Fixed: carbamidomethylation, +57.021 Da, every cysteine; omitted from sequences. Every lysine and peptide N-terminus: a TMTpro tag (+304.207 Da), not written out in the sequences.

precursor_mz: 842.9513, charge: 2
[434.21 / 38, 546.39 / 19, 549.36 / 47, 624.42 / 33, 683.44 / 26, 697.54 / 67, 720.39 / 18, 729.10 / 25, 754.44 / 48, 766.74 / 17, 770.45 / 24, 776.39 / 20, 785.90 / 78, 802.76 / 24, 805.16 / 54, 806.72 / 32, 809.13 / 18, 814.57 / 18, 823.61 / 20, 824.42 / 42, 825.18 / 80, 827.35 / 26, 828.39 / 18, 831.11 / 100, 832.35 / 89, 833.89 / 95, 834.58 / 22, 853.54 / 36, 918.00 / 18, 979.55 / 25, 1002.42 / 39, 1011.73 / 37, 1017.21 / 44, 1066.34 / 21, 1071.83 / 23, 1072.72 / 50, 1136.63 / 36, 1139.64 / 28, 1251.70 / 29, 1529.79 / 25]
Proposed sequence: LQHAVPADDGTTR, 0.99
PTMs: only the fixed ones | Chemical formula: C65[13C]7H118N20[15N]2O24 | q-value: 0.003 | Protein: Plakophilin-4 (PKP4, Q99569) | Neutral mass: 1683.888 Da
Interpreted peaks:
| m/z | ion |
|---|---|
| 434.21 | y4 |
| 549.36 | y5 |
| 832.35 | y8 |
| 1002.42 | y10 |
| 1139.64 | y11 |
| 546.39 | b2 |
| 683.44 | b3 |
| 754.44 | b4 |
| 853.54 | b5 |
| 1136.63 | b8 |
| 1251.70 | b9 |
| 833.89 | precursor-H2O++ |

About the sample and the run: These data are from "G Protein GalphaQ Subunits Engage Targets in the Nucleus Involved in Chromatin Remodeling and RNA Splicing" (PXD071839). The biological source of the sample is Homo sapiens. Conditions of this sample: strain: HEK293A; material: cells; extract: streptavidin pulldown of biotinylated proteins; multiplexed conditions: Galphaq(Q209L)-TurboID, Galphaq(wild type)-TurboID, TurboID-CaaX control. Enzyme: trypsin. MS/MS on Orbitrap Fusion, fragmentation by CID. Fragment tolerance: 0.5 m/z.